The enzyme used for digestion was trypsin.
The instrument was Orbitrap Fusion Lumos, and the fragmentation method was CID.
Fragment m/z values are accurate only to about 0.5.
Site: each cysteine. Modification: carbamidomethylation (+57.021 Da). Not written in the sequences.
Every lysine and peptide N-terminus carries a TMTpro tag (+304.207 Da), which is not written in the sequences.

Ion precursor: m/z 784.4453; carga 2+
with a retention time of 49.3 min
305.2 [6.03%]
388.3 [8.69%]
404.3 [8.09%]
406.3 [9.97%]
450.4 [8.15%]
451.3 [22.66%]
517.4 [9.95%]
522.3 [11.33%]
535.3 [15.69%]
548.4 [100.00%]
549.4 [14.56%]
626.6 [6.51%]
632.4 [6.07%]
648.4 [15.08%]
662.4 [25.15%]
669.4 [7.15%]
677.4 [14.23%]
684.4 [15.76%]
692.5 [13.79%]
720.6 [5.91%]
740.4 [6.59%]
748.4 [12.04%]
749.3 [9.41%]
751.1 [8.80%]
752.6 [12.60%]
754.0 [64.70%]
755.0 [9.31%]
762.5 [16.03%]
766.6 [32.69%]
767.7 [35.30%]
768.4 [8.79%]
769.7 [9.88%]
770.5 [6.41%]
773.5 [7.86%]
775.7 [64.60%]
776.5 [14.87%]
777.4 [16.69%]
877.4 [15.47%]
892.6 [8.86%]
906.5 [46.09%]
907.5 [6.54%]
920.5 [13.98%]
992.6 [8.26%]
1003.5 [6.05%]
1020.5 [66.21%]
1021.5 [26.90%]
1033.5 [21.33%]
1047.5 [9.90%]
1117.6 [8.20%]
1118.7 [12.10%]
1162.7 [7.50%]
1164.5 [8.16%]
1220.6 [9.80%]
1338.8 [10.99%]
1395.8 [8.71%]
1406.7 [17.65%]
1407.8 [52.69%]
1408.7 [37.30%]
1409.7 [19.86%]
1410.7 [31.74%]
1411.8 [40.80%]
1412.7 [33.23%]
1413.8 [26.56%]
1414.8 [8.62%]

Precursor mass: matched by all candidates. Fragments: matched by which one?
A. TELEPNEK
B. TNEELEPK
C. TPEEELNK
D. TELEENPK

D. Per candidate, the matched b and y ions number 10 for A, 7 for B, 7 for C and 14 for D.

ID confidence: 0.99
Matched peaks:
406.3 → b1
451.3 → y1
517.4 → b2-H2O or y6^2
535.3 → b2
548.4 → y2
549.4 → y2 isotope
648.4 → b3
662.4 → y3
773.5 → y4-H2O
775.7 → prec-H2O^2
777.4 → b4
906.5 → b5
907.5 → b5 isotope
920.5 → y5
1003.5 → b6-NH3
1020.5 → b6
1021.5 → b6 isotope
1033.5 → y6
1117.6 → b7
1162.7 → y7